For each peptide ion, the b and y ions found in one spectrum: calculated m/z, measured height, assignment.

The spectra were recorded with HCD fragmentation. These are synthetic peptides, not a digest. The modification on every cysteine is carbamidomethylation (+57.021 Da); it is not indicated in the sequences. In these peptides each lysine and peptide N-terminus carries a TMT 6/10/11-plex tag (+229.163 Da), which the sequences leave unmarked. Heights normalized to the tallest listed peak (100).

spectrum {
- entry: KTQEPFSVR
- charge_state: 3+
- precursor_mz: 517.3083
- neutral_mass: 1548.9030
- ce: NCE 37
# m/z;Int. [%];assignment
175.119;63;y(1)
274.187;4;y(2)
294.218;10;b(1)(2+)
303.174;3;y(5)(2+)
344.742;10;b(2)(2+)
361.219;8;y(3)
408.771;31;b(3)(2+)
473.292;100;b(4)(2+)
508.288;9;y(4)
521.818;38;b(5)(2+)
587.428;4;b(1)
595.353;59;b(6)(2+)
605.341;90;y(5)
638.869;51;b(7)(2+)
688.403;25;b(8)(2+)
734.383;13;y(6)
816.534;3;b(3)
862.442;10;y(7)
945.577;7;b(4)
963.489;22;y(8)
}

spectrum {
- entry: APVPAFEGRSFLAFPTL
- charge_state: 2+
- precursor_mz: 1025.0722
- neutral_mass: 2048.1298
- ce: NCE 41
# m/z;Int. [%];assignment
233.150;14;y(2)
301.207;100;b(1)
330.202;19;y(3)
398.260;32;b(2)
477.271;3;y(4)
497.328;34;b(3)
577.830;2;b(9)(2+)
665.418;9;b(5)
694.880;2;b(11)(2+)
751.422;5;b(12)(2+)
786.940;4;b(13)(2+)
812.487;5;b(6)
941.529;4;b(7)
998.551;1;b(8)
1108.615;8;y(10)
1237.658;2;y(11)
1384.726;1;y(12)
1455.763;1;y(13)
1552.816;11;y(14)
1748.937;6;y(16)
}

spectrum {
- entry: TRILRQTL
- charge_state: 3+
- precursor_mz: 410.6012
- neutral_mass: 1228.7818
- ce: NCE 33
# m/z;Int. [%];assignment
132.102;68;y(1)
233.150;35;y(2)
244.163;100;b(2)(2+)
300.705;14;b(3)(2+)
315.700;2;y(5)(2+)
331.218;14;b(1)
357.247;44;b(4)(2+)
372.242;5;y(6)(2+)
435.298;79;b(5)(2+)
450.293;10;y(7)(2+)
487.319;3;b(2)
517.309;24;y(4)
549.851;2;b(7)(2+)
630.393;24;y(5)
713.487;2;b(4)
743.477;16;y(6)
}

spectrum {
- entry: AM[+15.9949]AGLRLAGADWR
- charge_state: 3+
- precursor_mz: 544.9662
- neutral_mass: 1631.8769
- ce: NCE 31
# m/z;Int. [%];assignment
175.119;4;y(1)
301.207;1;b(1)
361.198;100;y(2)
423.247;2;b(6)(2+)
515.307;3;b(8)(2+)
576.301;2;b(4)
593.328;1;y(11)(2+)
636.850;85;b(11)(2+)
675.321;2;y(6)
729.890;1;b(12)(2+)
788.405;2;y(7)
}

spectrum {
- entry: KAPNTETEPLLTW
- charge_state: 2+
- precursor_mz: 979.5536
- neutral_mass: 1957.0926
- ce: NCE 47
# m/z;Int. [%];assignment
205.097;60;y(1)
306.145;32;y(2)
550.329;92;b(6)(2+)
587.428;100;b(1)
600.853;28;b(7)(2+)
629.366;2;y(5)
658.465;36;b(2)
665.374;12;b(8)(2+)
713.901;2;b(9)(2+)
869.561;12;b(4)
970.609;5;b(5)
1099.651;10;b(6)
1200.699;3;b(7)
1329.741;2;b(8)
}